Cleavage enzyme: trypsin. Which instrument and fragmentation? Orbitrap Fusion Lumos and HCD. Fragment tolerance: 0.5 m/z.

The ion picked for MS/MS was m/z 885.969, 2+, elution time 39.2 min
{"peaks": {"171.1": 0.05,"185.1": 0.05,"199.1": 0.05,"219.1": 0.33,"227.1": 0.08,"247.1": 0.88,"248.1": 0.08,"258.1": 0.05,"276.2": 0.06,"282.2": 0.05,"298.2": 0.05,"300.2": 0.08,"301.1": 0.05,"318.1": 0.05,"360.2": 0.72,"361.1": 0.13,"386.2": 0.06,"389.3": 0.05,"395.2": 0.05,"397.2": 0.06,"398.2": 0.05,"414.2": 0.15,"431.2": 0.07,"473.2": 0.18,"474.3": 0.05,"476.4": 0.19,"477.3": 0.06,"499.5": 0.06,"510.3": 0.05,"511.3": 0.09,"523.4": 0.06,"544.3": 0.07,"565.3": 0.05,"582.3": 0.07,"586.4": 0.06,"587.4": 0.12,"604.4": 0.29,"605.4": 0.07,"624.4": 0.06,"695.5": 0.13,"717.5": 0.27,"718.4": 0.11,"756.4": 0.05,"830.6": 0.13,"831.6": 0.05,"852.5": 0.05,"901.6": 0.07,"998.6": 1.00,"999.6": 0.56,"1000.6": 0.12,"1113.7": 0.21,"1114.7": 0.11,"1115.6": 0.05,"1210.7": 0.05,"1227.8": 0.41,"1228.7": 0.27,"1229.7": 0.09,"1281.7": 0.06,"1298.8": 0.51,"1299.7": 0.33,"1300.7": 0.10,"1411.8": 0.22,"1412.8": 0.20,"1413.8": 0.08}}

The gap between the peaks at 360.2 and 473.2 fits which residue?
The gap amounts to 113.0; the matching residue is leucine or isoleucine (L/I) at residue mass 113.1.

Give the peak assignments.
{"y2": 276.2, "y3": 389.3, "y4": 476.4, "y5": 604.4, "y6": 717.5, "y7": 830.6, "y8": 901.6, "y9": 998.6, "y10": 1113.7, "y11": 1227.8, "y12": 1298.8, "y13": 1411.8, "b2": 247.1, "b3": 360.2, "b4": 473.2, "b5": 544.3, "y2-H2O": 258.1, "y5-H2O": 586.4, "y5-NH3": 587.4, "y11-NH3": 1210.7, "y12-NH3": 1281.7, "b7-NH3": 756.4, "b8-H2O": 852.5, "a2": 219.1, "b3 13C": 361.1, "b4 13C": 474.3, "y4 13C": 477.3, "y5 13C": 605.4, "y6 13C": 718.4, "y7 13C": 831.6, "y9 13C": 999.6, "y10 13C": 1114.7, "y11 13C": 1228.7, "y12 13C": 1299.7, "y13 13C": 1412.8}

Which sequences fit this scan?
1. DMILANDPALIQSIEK: high, 99%

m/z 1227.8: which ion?
m/z 1227.8 is assigned as y11, that is, the last 11 residues (NDPALIQSIEK), charge 1+.

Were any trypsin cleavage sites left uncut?
The peptide contains none.